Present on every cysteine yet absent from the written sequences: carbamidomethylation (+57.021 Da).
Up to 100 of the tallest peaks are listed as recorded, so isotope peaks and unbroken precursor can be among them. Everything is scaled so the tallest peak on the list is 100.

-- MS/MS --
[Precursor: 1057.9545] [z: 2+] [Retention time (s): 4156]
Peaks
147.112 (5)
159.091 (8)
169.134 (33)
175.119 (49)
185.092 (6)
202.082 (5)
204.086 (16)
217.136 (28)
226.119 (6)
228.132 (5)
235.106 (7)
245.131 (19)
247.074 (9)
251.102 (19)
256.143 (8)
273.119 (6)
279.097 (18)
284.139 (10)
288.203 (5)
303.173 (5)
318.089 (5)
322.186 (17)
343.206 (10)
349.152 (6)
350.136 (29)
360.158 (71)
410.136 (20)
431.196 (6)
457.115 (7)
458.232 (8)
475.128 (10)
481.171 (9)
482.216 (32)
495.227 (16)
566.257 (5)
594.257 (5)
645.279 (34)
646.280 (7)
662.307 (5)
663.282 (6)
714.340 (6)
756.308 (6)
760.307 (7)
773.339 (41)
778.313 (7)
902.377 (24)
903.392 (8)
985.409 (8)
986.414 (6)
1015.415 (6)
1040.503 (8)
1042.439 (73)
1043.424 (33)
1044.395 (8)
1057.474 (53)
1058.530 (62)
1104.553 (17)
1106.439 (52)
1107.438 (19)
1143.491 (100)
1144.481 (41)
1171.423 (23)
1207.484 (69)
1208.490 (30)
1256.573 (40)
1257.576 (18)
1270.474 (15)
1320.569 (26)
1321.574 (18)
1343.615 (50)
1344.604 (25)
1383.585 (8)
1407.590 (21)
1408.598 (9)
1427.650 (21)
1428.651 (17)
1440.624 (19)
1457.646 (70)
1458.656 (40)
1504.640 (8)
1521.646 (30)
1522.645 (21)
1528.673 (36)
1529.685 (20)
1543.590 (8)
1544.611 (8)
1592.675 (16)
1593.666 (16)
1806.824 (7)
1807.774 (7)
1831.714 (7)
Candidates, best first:
  LMDYANSLTGM(+15.99)EQYCFR - confident
PTMs: oxidation on M11; Formula: C90H135N23O30S3; Monoisotopic mass: 2113.8907 Da; Share of listed intensity explained: 61%; Backbone bonds with an ion: 14 of 16; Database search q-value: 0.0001; Protein: T-complex protein 1 subunit delta (DPMN_101754, A0A9D4LKH8); Taxon: Dreissena polymorpha; Measured neutral mass: 2113.894 Da; Stretches of unproven order: L1-M2, G10-M11
Explained peaks:
m/z 1143.491: y9-CH4SO
m/z 1042.439: y8-CH4SO
m/z 360.158: b3
m/z 1457.646: y12-CH4SO
m/z 1207.484: y9
m/z 1106.439: y8
m/z 175.119: y1
m/z 773.339: y5
m/z 1458.656: y12-CH4SO 13C
m/z 1256.573: y10-CH4SO
m/z 1528.673: y13-CH4SO
m/z 645.279: y4
m/z 482.216: y3
m/z 1521.646: y12
m/z 1208.490: y9 13C
m/z 350.136: internal DYA
m/z 217.136: a2
m/z 1320.569: y10
m/z 902.377: y6
m/z 1407.590: y11
m/z 1522.645: y12 13C
m/z 410.136: internal MDY
m/z 1529.685: y13-CH4SO 13C
m/z 245.131: b2
m/z 1107.438: y8 13C
m/z 1257.576: y10-CH4SO 13C
m/z 1321.574: y10 13C
m/z 322.186: y2
m/z 1592.675: y13
m/z 1593.666: y13 13C
m/z 1408.598: y11 13C
m/z 481.171: internal MDYA
m/z 646.280: y4 13C
m/z 778.313: b7-NH3
m/z 349.152: internal YAN
m/z 273.119: internal ANS
m/z 756.308: y5-NH3
m/z 594.257: b5

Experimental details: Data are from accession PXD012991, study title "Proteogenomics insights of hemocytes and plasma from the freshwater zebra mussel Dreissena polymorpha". Organism of origin: Dreissena polymorpha. The sample was digested using trypsin. Source instrument: Q Exactive.